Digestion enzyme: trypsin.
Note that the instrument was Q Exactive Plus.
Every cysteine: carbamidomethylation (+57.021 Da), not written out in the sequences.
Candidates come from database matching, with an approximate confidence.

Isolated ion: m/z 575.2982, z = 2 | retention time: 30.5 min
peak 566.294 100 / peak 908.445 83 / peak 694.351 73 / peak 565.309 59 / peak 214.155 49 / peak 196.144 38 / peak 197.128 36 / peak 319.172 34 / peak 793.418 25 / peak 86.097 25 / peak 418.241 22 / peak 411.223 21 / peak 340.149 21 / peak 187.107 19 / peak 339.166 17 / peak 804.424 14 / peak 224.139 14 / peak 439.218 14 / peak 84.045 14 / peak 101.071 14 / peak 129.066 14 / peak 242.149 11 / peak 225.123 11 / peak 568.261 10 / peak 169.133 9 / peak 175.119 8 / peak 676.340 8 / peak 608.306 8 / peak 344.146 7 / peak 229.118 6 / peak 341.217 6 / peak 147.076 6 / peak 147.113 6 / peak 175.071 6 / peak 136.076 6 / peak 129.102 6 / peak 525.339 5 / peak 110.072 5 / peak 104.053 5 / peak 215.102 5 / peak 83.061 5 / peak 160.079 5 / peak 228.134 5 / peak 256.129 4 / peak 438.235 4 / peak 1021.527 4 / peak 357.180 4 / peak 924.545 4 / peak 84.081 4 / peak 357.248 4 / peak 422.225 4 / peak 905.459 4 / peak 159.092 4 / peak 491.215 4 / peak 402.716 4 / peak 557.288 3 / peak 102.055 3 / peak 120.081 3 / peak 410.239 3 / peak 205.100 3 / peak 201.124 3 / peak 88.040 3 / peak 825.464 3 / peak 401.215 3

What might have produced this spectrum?
QIDVEFVGSR
P(correct): 99%
Runners-up: nothing close

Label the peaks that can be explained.
84.045	E-H2O immonium
86.097	L/I immonium
88.040	D immonium
101.071	a1
102.055	E immonium
120.081	F immonium
175.119	y1
187.107	int(DV-CO)
201.124	int(ID-CO)
214.155	a2
215.102	int(DV)
224.139	b2-H2O
225.123	b2-NH3
229.118	int(ID)
242.149	b2
319.172	y3
339.166	b3-H2O
340.149	b3-NH3
344.146	int(DVE)
357.180	b3
401.215	y4-NH3
418.241	y4
438.235	b4-H2O
439.218	b4-NH3
491.215	int(DVEF)
565.309	y5
566.294	precursor-H2O 2+
568.261	b5-NH3
676.340	y6-H2O
694.351	y6
793.418	y7
908.445	y8
1021.527	y9

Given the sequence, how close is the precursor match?
The m/z calculates to 575.2986, so the error is -0.6 ppm.

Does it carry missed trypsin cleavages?
None.